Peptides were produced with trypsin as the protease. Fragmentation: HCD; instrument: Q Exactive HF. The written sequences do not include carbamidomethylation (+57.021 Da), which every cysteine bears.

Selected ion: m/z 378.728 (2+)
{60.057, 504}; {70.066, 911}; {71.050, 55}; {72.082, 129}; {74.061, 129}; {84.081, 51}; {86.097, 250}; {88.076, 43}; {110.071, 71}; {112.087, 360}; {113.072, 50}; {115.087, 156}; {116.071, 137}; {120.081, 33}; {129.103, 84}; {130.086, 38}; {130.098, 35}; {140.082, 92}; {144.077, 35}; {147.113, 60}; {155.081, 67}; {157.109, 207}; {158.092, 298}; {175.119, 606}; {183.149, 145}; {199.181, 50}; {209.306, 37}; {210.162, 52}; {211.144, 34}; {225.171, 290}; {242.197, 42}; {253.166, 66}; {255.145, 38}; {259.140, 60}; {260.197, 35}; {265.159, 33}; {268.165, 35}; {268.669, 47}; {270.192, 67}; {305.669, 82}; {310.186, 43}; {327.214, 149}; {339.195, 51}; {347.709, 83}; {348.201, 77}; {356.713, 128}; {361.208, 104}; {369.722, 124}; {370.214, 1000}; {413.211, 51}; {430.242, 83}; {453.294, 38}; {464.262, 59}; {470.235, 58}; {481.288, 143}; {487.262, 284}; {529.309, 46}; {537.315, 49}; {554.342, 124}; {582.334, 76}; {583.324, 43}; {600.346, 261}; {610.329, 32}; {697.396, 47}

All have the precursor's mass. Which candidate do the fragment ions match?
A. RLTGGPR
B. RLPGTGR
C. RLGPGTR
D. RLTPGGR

The answer is C.

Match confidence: 99%
Fragment ions: 70.066 (imm(P)), 74.061 (imm(T)), 86.097 (imm(L/I)), 112.087 (imm(R-NH3)), 155.081 (int GP), 157.109 (y1-H2O), 158.092 (y1-NH3), 175.119 (y1), 242.197 (a2), 253.166 (b2-NH3), 259.140 (y2-NH3), 268.165 (int LGP), 270.192 (b2), 310.186 (b3-NH3), 327.214 (b3), 369.722 (precursor-H2O^2), 370.214 (precursor-NH3^2), 413.211 (y4-NH3), 430.242 (y4), 453.294 (a5), 464.262 (b5-NH3), 470.235 (y5-NH3), 481.288 (b5), 487.262 (y5), 554.342 (a6), 582.334 (b6), 583.324 (y6-NH3), 600.346 (y6)